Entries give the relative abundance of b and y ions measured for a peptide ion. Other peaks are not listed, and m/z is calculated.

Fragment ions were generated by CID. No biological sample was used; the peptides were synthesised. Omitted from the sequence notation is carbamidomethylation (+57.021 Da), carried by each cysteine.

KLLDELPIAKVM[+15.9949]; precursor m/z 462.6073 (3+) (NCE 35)
265.122 2 y(2)
337.699 100 y(6)++
356.716 4 b(6)++
393.217 2 y(3)
394.241 1 y(7)++
405.242 8 b(7)++
497.303 2 b(9)++
577.338 6 y(5)
599.340 12 b(5)
610.884 2 b(11)++
674.391 16 y(6)
712.424 39 b(6)

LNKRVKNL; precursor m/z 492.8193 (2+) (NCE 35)
228.134 2 b(2)
246.145 1 y(2)
306.203 1 b(5)++
356.229 3 b(3)
370.250 6 b(6)++
374.240 2 y(3)
379.256 6 y(6)++
427.272 39 b(7)++
436.277 100 y(7)++
473.308 5 y(4)
611.399 1 b(5)
629.409 7 y(5)
739.494 3 b(6)
757.504 5 y(6)
853.537 2 b(7)

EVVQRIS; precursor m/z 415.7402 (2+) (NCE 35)
219.134 11 y(2)
229.118 16 b(2)
252.150 4 y(4)++
301.685 73 y(5)++
306.677 2 b(5)++
328.187 7 b(3)
363.219 24 b(6)++
375.235 100 y(3)
456.245 3 b(4)
503.294 79 y(4)
602.362 47 y(5)
612.346 6 b(5)
725.430 5 b(6)

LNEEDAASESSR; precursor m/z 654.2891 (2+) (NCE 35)
228.134 14 b(2)
262.151 10 y(2)
349.183 28 y(3)
357.177 15 b(3)
476.204 2 y(9)++
478.226 26 y(4)
486.219 22 b(4)
540.726 4 y(10)++
565.258 100 y(5)
597.747 8 y(11)++
601.246 24 b(5)
636.295 85 y(6)
672.284 17 b(6)
707.332 46 y(7)
743.321 20 b(7)
822.359 57 y(8)
830.353 8 b(8)
951.401 40 y(9)
959.395 14 b(9)
1046.427 5 b(10)
1080.444 67 y(10)
1133.459 4 b(11)
1194.487 1 y(11)

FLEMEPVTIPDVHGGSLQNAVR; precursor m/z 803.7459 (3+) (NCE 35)
261.160 3 b(2)
390.202 4 b(3)
519.776 3 y(10)++
521.243 7 b(4)
569.310 8 y(11)++
587.326 3 y(5)
650.285 14 b(5)
675.350 16 y(13)++
700.410 3 y(6)
731.892 7 y(14)++
747.338 4 b(6)
754.876 3 b(13)++
782.416 12 y(15)++
783.387 2 b(14)++
787.442 4 y(7)
831.950 2 y(16)++
844.464 2 y(8)
846.407 2 b(7)
855.414 2 b(16)++
880.476 100 y(17)++
901.485 1 y(9)
911.956 2 b(17)++
944.997 18 y(18)++
947.454 3 b(8)
1010.518 17 y(19)++
1033.007 2 b(19)++
1060.538 3 b(9)
1068.525 2 b(20)++
1075.039 18 y(20)++
1118.059 2 b(21)++
1131.581 1 y(21)++
1272.618 1 b(11)
1349.692 2 y(13)

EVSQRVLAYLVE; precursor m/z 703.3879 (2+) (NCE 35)
229.118 14 b(2)
247.129 7 y(2)
316.150 3 b(3)
360.213 14 y(3)
406.735 3 b(7)++
442.253 3 b(8)++
444.209 3 b(4)
481.787 3 y(8)++
523.276 34 y(4)
545.816 6 y(9)++
580.327 89 b(10)++
589.332 14 y(10)++
594.313 17 y(5)
600.310 16 b(5)
629.861 100 b(11)++
638.867 81 y(11)++
806.466 4 y(7)
812.462 19 b(7)
883.500 24 b(8)
962.567 4 y(8)
1046.563 41 b(9)
1090.625 1 y(9)
1159.647 26 b(10)
1177.658 20 y(10)
1276.726 1 y(11)

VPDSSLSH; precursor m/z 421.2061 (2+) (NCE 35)
156.077 2 y(1)
197.128 4 b(2)
312.155 2 b(3)
356.193 1 y(3)
371.672 100 y(7)++
399.187 9 b(4)
443.225 2 y(4)
530.257 4 y(5)
645.284 13 y(6)
742.337 9 y(7)

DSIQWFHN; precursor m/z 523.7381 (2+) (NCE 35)
203.066 5 b(2)
270.120 28 y(2)
302.137 3 y(4)++
316.150 17 b(3)
366.167 5 y(5)++
417.188 53 y(3)
422.709 56 y(6)++
444.209 24 b(4)
457.711 4 b(7)++
466.225 19 y(7)++
603.267 100 y(4)
630.288 27 b(5)
731.326 66 y(5)
777.357 16 b(6)
844.410 12 y(6)
914.416 4 b(7)

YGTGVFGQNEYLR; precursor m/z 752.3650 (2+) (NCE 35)
288.203 4 y(2)
322.140 2 b(3)
379.161 2 b(4)
451.266 13 y(3)
478.230 10 b(5)
513.754 5 y(8)++
563.288 4 y(9)++
580.309 9 y(4)
591.799 2 y(10)++
625.298 6 b(6)
642.323 15 y(11)++
670.833 5 y(12)++
682.320 1 b(7)
694.352 15 y(5)
810.378 1 b(8)
822.410 8 y(6)
879.432 60 y(7)
924.421 1 b(9)
1026.500 100 y(8)
1053.464 3 b(10)
1125.569 7 y(9)
1182.590 9 y(10)
1216.527 2 b(11)
1329.611 3 b(12)

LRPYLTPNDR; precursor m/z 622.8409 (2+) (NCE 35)
175.119 2 y(1)
270.192 22 b(2)
488.248 5 y(8)++
501.242 10 y(4)
530.309 2 b(4)
566.299 3 y(9)++
602.289 9 y(5)
643.393 6 b(5)
715.373 12 y(6)
744.440 14 b(6)
878.437 4 y(7)
955.536 3 b(8)
975.489 100 y(8)
1070.563 48 b(9)